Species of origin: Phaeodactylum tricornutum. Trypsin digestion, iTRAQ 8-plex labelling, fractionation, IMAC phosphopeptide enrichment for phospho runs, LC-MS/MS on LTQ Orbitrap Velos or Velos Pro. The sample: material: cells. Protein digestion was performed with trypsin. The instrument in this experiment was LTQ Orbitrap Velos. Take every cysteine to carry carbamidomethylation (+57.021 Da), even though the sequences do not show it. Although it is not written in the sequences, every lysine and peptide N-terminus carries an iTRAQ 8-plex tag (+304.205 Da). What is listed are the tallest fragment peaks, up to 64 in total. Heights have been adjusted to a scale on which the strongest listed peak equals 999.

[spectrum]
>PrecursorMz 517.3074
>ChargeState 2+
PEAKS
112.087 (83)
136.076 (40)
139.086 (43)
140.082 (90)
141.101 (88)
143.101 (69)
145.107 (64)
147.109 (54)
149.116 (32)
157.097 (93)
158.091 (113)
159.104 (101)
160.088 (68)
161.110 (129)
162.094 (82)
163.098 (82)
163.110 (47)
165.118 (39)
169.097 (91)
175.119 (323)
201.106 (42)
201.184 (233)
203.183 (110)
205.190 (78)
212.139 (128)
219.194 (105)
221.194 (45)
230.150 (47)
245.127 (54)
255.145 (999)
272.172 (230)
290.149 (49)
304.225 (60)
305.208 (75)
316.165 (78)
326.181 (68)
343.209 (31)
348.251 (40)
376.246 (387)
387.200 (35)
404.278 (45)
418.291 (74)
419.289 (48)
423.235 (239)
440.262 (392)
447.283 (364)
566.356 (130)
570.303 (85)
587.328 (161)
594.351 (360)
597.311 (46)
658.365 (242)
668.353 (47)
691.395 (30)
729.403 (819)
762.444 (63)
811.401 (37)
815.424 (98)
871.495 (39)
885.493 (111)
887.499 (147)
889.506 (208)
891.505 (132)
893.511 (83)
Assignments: y1 at 175.119, y2 at 272.172, y3 at 343.209, y4 at 440.262, y5 at 587.328, y6 at 658.365, b1 at 376.246, b2 at 447.283, b3 at 594.351, b4 at 691.395, b5 at 762.444, y1-NH3 at 158.091, y2-NH3 at 255.145, y3-NH3 at 326.181, y4-NH3 at 423.235, y5-NH3 at 570.303, a1 at 348.251, a2 at 419.289, a3 at 566.356, PA-CO internal at 141.101, PA internal at 169.097, FP internal at 245.127, AFP internal at 316.165, AFPA internal at 387.200, imm. R-NH3 at 112.087
Assignment: AAFPAPR (very high, 99%)
Mods: only the fixed ones | Chemical formula: C41[13C]7H76N13[15N]O11 | Monoisotopic mass: 1032.6023 Da | Matched intensity: 55% | Bond coverage: 6 of 6 | Protein's organism: Phaeodactylum tricornutum | Observed mass: 1032.600 Da | Peptide ends: one end was not made by the enzyme